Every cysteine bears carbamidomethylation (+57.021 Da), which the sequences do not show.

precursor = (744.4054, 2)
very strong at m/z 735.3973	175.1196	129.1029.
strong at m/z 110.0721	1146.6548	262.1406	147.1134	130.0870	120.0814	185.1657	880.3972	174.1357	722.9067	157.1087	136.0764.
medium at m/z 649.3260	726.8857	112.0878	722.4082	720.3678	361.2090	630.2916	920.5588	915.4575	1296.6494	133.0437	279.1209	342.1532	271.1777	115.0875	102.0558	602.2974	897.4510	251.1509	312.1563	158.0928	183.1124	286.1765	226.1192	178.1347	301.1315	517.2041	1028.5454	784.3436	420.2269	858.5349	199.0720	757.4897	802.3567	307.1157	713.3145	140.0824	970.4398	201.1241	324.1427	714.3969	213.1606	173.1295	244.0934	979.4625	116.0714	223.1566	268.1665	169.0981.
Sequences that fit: {"ISEYHLTALVVDK": 0.99}
Backbone bonds with an ion: 7 of 12 | Observed mass: 1486.796 Da | Order taken from the database: I1-S2, E3-H5, L6-A8
Peak labels: y1 at 147.1134, y2 at 262.1406, y3 at 361.2090, y8 at 858.5349, b2 at 201.1241, b5 at 630.2916, b8 at 915.4575, b9 at 1028.5454, y1-H2O at 129.1029, y1-NH3 at 130.0870, b2-H2O at 183.1124, b3-H2O at 312.1563, b8-H2O at 897.4510, a2 at 173.1295, a5 at 602.2974, int. LTA-H2O at 268.1665, int. LTA at 286.1765, int. SEYH at 517.2041, immonium E at 102.0558, immonium H at 110.0721, immonium Y at 136.0764

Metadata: Cleavage enzyme: trypsin. MS instrument: Q Exactive | fragmentation: HCD.